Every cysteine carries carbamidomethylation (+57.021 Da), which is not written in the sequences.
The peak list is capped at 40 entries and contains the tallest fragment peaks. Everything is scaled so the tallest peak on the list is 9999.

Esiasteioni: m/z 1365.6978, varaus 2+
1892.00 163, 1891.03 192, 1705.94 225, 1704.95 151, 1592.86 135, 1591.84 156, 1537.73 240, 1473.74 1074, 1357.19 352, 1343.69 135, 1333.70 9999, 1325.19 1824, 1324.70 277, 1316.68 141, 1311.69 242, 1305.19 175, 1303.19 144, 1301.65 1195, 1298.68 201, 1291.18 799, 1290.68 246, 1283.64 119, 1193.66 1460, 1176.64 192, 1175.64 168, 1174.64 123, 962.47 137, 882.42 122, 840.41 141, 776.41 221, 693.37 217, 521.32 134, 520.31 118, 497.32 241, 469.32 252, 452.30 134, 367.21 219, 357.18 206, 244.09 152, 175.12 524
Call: RLNIPVGLTNDANAAAIGEM[Oxidation]QYGVAR
Estimated probability: 0.90
Molecular formula: C116H192N36O38S; Precursor error: -4.0 ppm; Explained intensity: 69%; Backbone bonds with an ion: 7 of 25; From protein: Glucokinase (CTM62_00210, A0A2D3L8G6); Protein positions: 109-134; Taxon: Prevotella intermedia; Measured neutral mass: 2729.381 Da
Annotation: y1 (175.12), b3-NH3 (367.21), a4 (469.32), b4 (497.32), y6 (693.37), y7-CH4SO (776.41), y7 (840.41), y9-CH4SO (962.47), b11-H2O (1175.64), b11-NH3 (1176.64), b11 (1193.66), prec-CH4SO++ (1333.70), prec-NH3++ (1357.19), y15-CH4SO (1473.74), y15 (1537.73), b16 (1591.84), b17 (1704.95), b19 (1891.03)

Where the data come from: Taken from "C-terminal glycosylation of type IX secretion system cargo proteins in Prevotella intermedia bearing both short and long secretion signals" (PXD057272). The sample originates from Prevotella intermedia ATCC 25611 = DSM 20706. Recorded for this sample: strain: ATCC 25611; medium: brain-heart infusion and tryptic soy broth with hemin, vitamin K and cysteine; time: 24 h growth. Proteolytic enzyme: trypsin. The measurements were made on Orbitrap Fusion Lumos.